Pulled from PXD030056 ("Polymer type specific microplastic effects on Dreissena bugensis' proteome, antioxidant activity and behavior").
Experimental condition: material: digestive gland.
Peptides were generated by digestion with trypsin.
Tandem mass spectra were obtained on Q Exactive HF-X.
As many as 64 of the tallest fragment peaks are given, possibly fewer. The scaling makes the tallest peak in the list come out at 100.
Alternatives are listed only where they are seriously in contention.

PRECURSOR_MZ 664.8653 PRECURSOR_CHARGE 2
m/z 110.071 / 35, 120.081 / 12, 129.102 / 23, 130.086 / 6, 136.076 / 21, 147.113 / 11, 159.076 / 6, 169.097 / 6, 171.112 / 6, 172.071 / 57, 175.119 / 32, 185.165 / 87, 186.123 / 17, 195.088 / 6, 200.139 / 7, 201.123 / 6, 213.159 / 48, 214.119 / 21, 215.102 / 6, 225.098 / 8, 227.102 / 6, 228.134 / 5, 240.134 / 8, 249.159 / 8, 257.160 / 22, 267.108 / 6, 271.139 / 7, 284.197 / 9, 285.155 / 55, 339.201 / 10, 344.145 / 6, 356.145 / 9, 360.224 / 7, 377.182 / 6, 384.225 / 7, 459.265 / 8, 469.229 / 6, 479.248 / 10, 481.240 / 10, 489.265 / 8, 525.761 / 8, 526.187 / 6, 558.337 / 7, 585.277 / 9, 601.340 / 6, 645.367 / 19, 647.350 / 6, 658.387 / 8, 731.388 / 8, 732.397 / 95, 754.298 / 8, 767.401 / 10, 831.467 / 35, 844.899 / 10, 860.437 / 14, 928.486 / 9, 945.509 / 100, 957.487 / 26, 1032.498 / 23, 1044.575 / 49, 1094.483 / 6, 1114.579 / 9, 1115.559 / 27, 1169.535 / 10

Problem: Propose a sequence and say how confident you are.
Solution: GNIVNVSSVNGLR
How sure: 99%
Runners-up: none

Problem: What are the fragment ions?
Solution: 945.509 is y9; 732.397 is y7; 185.165 is internal IV-CO; 172.071 is b2; 285.155 is b3; 1044.575 is y10; 213.159 is internal IV; 831.467 is y8; 175.119 is y1; 257.160 is a3; 214.119 is internal VN; 645.367 is y6; 186.123 is internal VN-CO; 481.240 is b5-NH3; 928.486 is y9-NH3; 459.265 is y4; 271.139 is internal VNG; 558.337 is y5; 384.225 is b4; 200.139 is internal NI-CO; 171.112 is internal GL; 228.134 is internal NI

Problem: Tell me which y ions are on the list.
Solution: y1, y4, y5, y6, y7, y8, y9 and y10.

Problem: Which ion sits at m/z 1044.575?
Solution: m/z 1044.575 is due to y10, that is, the last 10 residues (VNVSSVNGLR), charge 1+.

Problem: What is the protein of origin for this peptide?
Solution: Uncharacterized protein (DPMN_042002, A0A9D4CZZ9, Dreissena polymorpha), residues 111 to 123.

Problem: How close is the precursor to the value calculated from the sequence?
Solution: By calculation the m/z is 664.8677, which means an error of -3.6 ppm.